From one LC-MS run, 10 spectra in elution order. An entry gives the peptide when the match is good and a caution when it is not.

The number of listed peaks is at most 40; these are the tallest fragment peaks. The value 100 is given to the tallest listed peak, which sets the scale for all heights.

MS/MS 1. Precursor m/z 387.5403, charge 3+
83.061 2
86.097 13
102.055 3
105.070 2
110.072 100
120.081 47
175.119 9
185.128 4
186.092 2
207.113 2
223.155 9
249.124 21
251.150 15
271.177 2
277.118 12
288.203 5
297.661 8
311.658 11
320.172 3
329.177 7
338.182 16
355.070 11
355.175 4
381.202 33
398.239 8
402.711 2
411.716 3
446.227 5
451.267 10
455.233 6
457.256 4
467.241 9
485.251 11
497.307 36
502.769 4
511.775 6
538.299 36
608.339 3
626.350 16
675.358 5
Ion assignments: y1+ at 175.119 | y2+ at 288.203 | y3+ at 451.267 | y4+ at 538.299 | y5+ at 675.358 | y6++ at 411.716 | y7++ at 455.233 | y8++ at 511.775 | b2+ at 251.150 | b3+ at 338.182 | b4+ at 485.251 | b5++ at 311.658 | b6++ at 355.175 | y2-NH3+ at 271.177 | y5-H2O++ at 329.177 | y6-H2O++ at 402.711 | y7-H2O++ at 446.227 | y8-H2O++ at 502.769 | b3-H2O+ at 320.172 | b4-H2O+ at 467.241 | a2+ at 223.155 | a4+ at 457.256 | prec-H2O+++ at 381.202 | immonium L/I at 86.097 | immonium H at 110.072 | immonium F at 120.081
Candidate peptides: {"HLSFHSYIR picked at isotope +1": 0.99}

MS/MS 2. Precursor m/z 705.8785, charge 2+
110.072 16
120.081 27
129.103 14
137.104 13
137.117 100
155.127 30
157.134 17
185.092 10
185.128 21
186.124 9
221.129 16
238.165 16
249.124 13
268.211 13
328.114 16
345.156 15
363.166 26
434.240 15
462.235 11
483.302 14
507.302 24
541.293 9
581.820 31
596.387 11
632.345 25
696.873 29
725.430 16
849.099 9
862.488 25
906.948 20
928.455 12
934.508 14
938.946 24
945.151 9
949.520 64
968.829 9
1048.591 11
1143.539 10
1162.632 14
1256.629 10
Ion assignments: y1+ at 155.127 | y2+ at 268.211 | y4+ at 483.302 | y5+ at 596.387 | y6+ at 725.430 | y7+ at 862.488 | y8+ at 949.520 | y9+ at 1048.591 | y10+ at 1162.632 | y10++ at 581.820 | y11++ at 632.345 | b2+ at 249.124 | b3+ at 363.166 | b4+ at 462.235 | b8+ at 928.455 | b10+ at 1143.539 | b11+ at 1256.629 | y1-H2O+ at 137.117 | b3-H2O+ at 345.156 | a2+ at 221.129 | a4+ at 434.240 | prec-H2O++ at 696.873 | immonium H at 110.072 | immonium F at 120.081
Candidate peptides: {"FTNVSHEITNLK(+8)": 0.99}

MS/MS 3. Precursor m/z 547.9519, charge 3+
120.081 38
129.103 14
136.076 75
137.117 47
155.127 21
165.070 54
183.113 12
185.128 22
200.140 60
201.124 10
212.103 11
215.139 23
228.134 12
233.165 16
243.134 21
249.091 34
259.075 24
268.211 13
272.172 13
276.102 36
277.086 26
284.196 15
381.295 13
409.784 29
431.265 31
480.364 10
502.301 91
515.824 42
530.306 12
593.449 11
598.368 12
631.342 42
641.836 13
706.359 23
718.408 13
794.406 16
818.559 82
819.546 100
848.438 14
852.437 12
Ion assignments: y1+ at 185.128 | y2+ at 284.196 | y3+ at 431.265 | y4+ at 502.301 | y5+ at 631.342 | y6+ at 794.406 | b7+ at 848.438 | immonium F at 120.081 | immonium Y at 136.076
Candidate peptides: {"LK(+8)YYTGNYEAFVR(+10)": 0.99}

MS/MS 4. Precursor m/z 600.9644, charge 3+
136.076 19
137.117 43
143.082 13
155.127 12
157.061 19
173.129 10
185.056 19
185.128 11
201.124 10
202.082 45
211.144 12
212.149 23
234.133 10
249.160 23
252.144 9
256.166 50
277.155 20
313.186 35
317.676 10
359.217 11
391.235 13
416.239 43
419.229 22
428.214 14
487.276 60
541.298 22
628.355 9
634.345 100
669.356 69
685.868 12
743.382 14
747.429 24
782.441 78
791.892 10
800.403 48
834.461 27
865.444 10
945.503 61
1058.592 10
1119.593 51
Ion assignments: y1+ at 155.127 | y2+ at 212.149 | y3+ at 359.217 | y4+ at 416.239 | y5+ at 487.276 | y6+ at 634.345 | y6++ at 317.676 | y7+ at 747.429 | y8+ at 834.461 | y11+ at 1119.593 | y12++ at 628.355 | y13++ at 685.868 | y14++ at 743.382 | y15++ at 800.403 | b2+ at 202.082 | y1-H2O+ at 137.117 | y15-NH3++ at 791.892 | b2-NH3+ at 185.056 | internal-SL-CO at 173.129 | internal-SL at 201.124 | internal-DK(+8) at 252.144 | internal-SLFA at 419.229
Candidate peptides: {"SNNDDK(+8)PSTSLFAGFGK(+8)": 0.99}

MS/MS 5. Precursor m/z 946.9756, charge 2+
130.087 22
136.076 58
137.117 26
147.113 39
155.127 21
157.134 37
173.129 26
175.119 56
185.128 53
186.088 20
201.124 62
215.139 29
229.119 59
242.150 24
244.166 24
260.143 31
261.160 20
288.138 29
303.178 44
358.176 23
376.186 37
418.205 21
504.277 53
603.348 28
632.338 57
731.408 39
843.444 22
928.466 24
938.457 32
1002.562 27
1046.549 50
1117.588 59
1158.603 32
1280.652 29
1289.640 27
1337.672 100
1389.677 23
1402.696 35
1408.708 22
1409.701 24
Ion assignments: y1+ at 175.119 | y4+ at 504.277 | y5+ at 603.348 | y9+ at 1002.562 | y10+ at 1117.588 | y11+ at 1280.652 | y12+ at 1337.672 | y13+ at 1408.708 | b2+ at 185.128 | b14+ at 1389.677 | a2+ at 157.134 | prec-NH3++ at 938.457 | immonium Y at 136.076 | y13+ isotope at 1409.701
Candidate peptides: {"AIADNAGYDSAQLVSELR": 0.98}

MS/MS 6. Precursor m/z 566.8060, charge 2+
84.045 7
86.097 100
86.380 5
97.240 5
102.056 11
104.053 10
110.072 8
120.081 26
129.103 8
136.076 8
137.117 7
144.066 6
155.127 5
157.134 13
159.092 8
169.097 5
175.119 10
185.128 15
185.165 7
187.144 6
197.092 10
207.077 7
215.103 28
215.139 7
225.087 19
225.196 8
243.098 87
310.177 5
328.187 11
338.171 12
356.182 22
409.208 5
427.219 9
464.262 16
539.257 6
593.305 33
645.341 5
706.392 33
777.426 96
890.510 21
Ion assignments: y1+ at 175.119 | y4+ at 464.262 | y5+ at 593.305 | y6+ at 706.392 | y7+ at 777.426 | y8+ at 890.510 | b2+ at 243.098 | b3+ at 356.182 | b4+ at 427.219 | b2-H2O+ at 225.087 | b3-H2O+ at 338.171 | b4-H2O+ at 409.208 | a1+ at 144.066 | a2+ at 215.103 | a3+ at 328.187 | internal-AI-CO at 157.134 | internal-AI at 185.128 | immonium E-H2O at 84.045 | immonium L/I at 86.097 | immonium E at 102.056 | immonium F at 120.081
Candidate peptides: {"(ac)-EAIAIEAFAR": 0.60, "something unlisted": 0.40}

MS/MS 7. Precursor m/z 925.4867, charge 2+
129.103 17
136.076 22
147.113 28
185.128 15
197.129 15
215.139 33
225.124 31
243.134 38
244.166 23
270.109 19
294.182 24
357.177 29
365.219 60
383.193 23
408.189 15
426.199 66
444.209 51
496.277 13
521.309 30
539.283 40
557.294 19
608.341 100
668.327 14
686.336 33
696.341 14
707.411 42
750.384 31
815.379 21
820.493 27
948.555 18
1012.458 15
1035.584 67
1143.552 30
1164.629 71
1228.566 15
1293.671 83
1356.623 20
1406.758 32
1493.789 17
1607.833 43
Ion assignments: y1+ at 147.113 | y2+ at 294.182 | y3+ at 365.219 | y5+ at 521.309 | y6+ at 608.341 | y7+ at 707.411 | y8+ at 820.493 | y9+ at 948.555 | y10+ at 1035.584 | y11+ at 1164.629 | y12+ at 1293.671 | y13+ at 1406.758 | y14+ at 1493.789 | y16+ at 1607.833 | b2+ at 243.134 | b4+ at 357.177 | b5+ at 444.209 | b6+ at 557.294 | b7+ at 686.336 | b8+ at 815.379 | b11+ at 1143.552 | y1-H2O+ at 129.103 | b2-H2O+ at 225.124 | b5-H2O+ at 426.199 | b6-H2O+ at 539.283 | b7-H2O+ at 668.327 | b10-H2O+ at 1012.458 | a2+ at 215.139
Candidate peptides: {"(ac)-VTGGSLEESQLVSGVAFK": 0.80, "something unlisted": 0.20}

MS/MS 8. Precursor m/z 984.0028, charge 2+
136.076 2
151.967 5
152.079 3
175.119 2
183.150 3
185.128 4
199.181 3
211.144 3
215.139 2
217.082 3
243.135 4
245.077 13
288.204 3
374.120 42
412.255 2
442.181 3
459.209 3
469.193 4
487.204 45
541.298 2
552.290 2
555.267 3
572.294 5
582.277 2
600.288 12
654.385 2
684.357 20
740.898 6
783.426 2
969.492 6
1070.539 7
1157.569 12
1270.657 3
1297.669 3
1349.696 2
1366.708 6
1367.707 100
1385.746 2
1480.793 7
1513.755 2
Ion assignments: y1+ at 185.128 | y3+ at 412.255 | y4+ at 541.298 | y5+ at 654.385 | y6+ at 783.426 | y8+ at 969.492 | y9+ at 1070.539 | y10+ at 1157.569 | y11+ at 1270.657 | y12+ at 1367.707 | y12++ at 684.357 | y13+ at 1480.793 | y13++ at 740.898 | b2+ at 245.077 | b3+ at 374.120 | b4+ at 487.204 | b5+ at 600.288 | y12-H2O+ at 1349.696 | b4-H2O+ at 469.193 | b5-H2O+ at 582.277 | a2+ at 217.082 | a4+ at 459.209 | a5+ at 572.294 | internal-LP-CO at 183.150 | internal-LP at 211.144 | internal-EL-CO at 215.139 | internal-EL at 243.135
Candidate peptides: {"DEELLPLSTGEELEQVR(+10)": 0.99}

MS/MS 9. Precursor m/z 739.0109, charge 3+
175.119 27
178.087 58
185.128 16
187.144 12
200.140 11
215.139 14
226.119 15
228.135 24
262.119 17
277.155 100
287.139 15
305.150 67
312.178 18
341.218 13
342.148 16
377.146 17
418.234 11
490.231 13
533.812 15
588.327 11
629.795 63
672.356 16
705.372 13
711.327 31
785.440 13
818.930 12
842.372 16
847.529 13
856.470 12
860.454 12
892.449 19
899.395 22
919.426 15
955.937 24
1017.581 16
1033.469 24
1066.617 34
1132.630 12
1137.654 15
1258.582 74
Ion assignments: y1+ at 175.119 | y2+ at 312.178 | y4+ at 588.327 | y7+ at 919.426 | y8+ at 1033.469 | y10+ at 1258.582 | y10++ at 629.795 | y11++ at 711.327 | y13++ at 842.372 | y14++ at 899.395 | y15++ at 955.937 | b2+ at 305.150 | b3+ at 418.234 | b2-H2O+ at 287.139 | a1+ at 178.087 | a2+ at 277.155 | internal-IN-CO at 200.140 | internal-PQ at 226.119 | internal-IN at 228.135 | internal-NF at 262.119 | internal-NFD at 377.146 | internal-INFD at 490.231
Candidate peptides: {"(ac)-YVINFDYPQNSEDYIHR": 0.80, "something unlisted": 0.20}

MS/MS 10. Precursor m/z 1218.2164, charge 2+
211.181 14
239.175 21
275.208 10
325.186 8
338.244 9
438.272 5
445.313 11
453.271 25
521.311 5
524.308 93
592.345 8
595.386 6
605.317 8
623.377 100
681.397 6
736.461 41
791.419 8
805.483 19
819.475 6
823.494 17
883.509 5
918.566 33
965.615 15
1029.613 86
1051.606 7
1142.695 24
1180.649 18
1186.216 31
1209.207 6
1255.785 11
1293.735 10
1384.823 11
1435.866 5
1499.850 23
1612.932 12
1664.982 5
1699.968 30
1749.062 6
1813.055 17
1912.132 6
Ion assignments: y2+ at 275.208 | y4+ at 445.313 | y7+ at 819.475 | y9+ at 1029.613 | y10+ at 1142.695 | y11+ at 1255.785 | y12+ at 1384.823 | y13+ at 1499.850 | y14+ at 1612.932 | y15+ at 1699.968 | y16+ at 1813.055 | y17+ at 1912.132 | b2+ at 239.175 | b3+ at 338.244 | b4+ at 453.271 | b5+ at 524.308 | b6+ at 623.377 | b7+ at 736.461 | b8+ at 823.494 | b10+ at 1051.606 | b11+ at 1180.649 | b12+ at 1293.735 | y9-CH4SO+ at 965.615 | y16-CH4SO+ at 1749.062 | b8-H2O+ at 805.483 | b9-H2O+ at 918.566 | a2+ at 211.181 | a6+ at 595.386 | prec-CH4SO++ at 1186.216 | prec-H2O++ at 1209.207 | internal-PLN at 325.186 | internal-LPLN at 438.272
Candidate peptides: {"(+26)-IVVDAVLSLDELLPLNM(ox)IGIKK": 0.90}

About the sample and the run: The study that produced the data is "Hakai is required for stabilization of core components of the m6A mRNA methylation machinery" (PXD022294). The sample derives from Drosophila melanogaster. Conditions of this sample: strain: S2R+; material: cells; silac mix: Hakai knockdown (heavy) vs lacZ control knockdown (light), forward. Digested with trypsin. Data were collected with HCD fragmentation on Q Exactive Plus.